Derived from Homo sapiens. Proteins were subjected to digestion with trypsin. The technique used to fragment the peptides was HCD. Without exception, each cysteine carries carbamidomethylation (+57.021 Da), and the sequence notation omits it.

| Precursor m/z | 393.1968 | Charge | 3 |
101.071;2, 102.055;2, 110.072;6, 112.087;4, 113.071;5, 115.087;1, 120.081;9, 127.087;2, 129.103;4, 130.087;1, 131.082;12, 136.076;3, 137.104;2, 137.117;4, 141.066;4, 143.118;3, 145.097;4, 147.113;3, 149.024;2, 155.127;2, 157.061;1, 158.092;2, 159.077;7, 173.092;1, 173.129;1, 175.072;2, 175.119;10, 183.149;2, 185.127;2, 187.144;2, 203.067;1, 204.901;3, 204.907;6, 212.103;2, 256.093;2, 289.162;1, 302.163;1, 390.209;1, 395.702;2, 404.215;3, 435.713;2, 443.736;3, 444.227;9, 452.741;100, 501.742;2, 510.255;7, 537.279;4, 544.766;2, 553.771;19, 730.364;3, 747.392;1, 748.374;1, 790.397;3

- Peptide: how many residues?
  Residue count: 10.

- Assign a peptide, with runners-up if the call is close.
  ASDPNRFTNR
Match probability: 99%
Also possible: none

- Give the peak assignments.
  y1+ (175.12) | y2+ (289.16) | y3+ (390.21) | y4+ (537.28) | y6++ (404.22) | y7++ (452.74) | y7+++ (302.16) | y8++ (510.26) | y9++ (553.77) | b2+ (159.08) | y1-NH3+ (158.09) | y6-NH3+ (790.40) | y6-NH3++ (395.70) | y7-H2O++ (443.74) | y7-NH3++ (444.23) | y8-NH3++ (501.74) | y9-H2O++ (544.77) | b2-H2O+ (141.07) | b3-H2O+ (256.09) | a2+ (131.08) | internal SD-CO (175.07) | internal SD (203.07) | internal PN (212.10) | internal PNRFTN (730.36) | Imm-R-NH3 (112.09) | Imm-F (120.08)